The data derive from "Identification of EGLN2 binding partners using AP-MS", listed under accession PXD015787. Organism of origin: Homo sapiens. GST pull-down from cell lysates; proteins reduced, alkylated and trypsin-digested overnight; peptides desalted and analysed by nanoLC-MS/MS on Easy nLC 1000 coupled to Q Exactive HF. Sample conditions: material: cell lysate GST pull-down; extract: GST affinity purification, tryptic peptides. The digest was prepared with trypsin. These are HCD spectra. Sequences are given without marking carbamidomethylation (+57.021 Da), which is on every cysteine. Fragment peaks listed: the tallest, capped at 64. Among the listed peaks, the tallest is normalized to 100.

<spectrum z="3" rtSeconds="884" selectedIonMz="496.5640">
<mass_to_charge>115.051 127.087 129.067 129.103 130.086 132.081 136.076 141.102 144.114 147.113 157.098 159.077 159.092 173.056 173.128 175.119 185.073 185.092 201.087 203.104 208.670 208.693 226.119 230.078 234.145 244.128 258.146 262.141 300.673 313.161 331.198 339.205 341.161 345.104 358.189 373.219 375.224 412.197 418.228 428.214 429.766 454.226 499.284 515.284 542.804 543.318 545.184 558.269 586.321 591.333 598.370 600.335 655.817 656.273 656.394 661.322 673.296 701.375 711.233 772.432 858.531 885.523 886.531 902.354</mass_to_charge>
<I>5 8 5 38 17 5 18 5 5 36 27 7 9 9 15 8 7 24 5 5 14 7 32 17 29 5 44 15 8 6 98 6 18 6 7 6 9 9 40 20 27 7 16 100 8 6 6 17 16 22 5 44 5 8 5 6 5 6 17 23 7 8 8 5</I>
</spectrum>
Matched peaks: {"115.05": "internal GG", "129.10": "y1-H2O", "130.09": "y1-NH3", "144.11": "a1", "147.11": "y1", "157.10": "y3-H2O^2", "159.09": "immonium W", "173.06": "internal DG", "185.09": "internal PS", "201.09": "internal AE", "230.08": "internal DGG", "234.15": "y2", "258.15": "y5^2", "331.20": "y3", "341.16": "b2-NH3", "345.10": "internal DGGD", "358.19": "b2", "412.20": "b3-NH3", "418.23": "y4", "515.28": "y5", "558.27": "b4", "586.32": "y6", "656.27": "b5-NH3", "673.30": "b5"}
Matches:
1. [Carbamyl]-KWAEDGGDAPSPSK - 0.80
2. K[Carbamyl]WAEDGGDAPSPSK - 0.10
The peaks do not settle the modification site.
Observed mass: 1486.670 Da